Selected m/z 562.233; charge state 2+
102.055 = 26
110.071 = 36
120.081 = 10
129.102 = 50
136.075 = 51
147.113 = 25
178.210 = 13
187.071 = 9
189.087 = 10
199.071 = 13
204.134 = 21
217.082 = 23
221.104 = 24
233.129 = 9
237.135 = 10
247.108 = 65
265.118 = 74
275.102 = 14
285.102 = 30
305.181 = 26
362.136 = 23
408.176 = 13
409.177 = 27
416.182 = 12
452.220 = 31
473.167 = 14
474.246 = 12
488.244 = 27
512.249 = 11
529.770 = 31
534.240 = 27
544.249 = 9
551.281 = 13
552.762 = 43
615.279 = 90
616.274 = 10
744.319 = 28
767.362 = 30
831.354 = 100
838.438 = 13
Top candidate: EYSEYM(+15.99)TGK - 0.99
Elemental formula: C48H70N10O19S; Cleavages seen: 7 of 8; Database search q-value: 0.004; Observed mass: 1122.451 Da; Termini: one end was not made by the enzyme; Order taken from the database: E1-Y2
Fragment assignments:
102.055 = 26 a1
110.071 = 36 unknown
120.081 = 10 unknown
129.102 = 50 y1-H2O
136.075 = 51 imm(Y)
147.113 = 25 y1
178.210 = 13 unknown
187.071 = 9 unknown
189.087 = 10 int. SE-CO
199.071 = 13 int. SE-H2O
204.134 = 21 y2
217.082 = 23 int. SE
221.104 = 24 unknown
233.129 = 9 unknown
237.135 = 10 unknown
247.108 = 65 unknown
265.118 = 74 a2
275.102 = 14 b2-H2O
285.102 = 30 unknown
305.181 = 26 y3
362.136 = 23 b3-H2O
408.176 = 13 unknown
409.177 = 27 unknown
416.182 = 12 y7 2+
452.220 = 31 y4
473.167 = 14 unknown
474.246 = 12 unknown
488.244 = 27 unknown
512.249 = 11 unknown
529.770 = 31 unknown
534.240 = 27 unknown
544.249 = 9 unknown
551.281 = 13 y5-CH4SO
552.762 = 43 unknown
615.279 = 90 y5
616.274 = 10 y5 isotope
744.319 = 28 y6
767.362 = 30 y7-CH4SO
831.354 = 100 y7
838.438 = 13 unknown

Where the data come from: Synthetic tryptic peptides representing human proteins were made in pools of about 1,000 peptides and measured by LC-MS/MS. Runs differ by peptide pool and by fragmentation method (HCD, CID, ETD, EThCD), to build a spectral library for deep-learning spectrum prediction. The instrument was Orbitrap Fusion ETD, and the fragmentation method was HCD. The sample consists of synthetic peptides.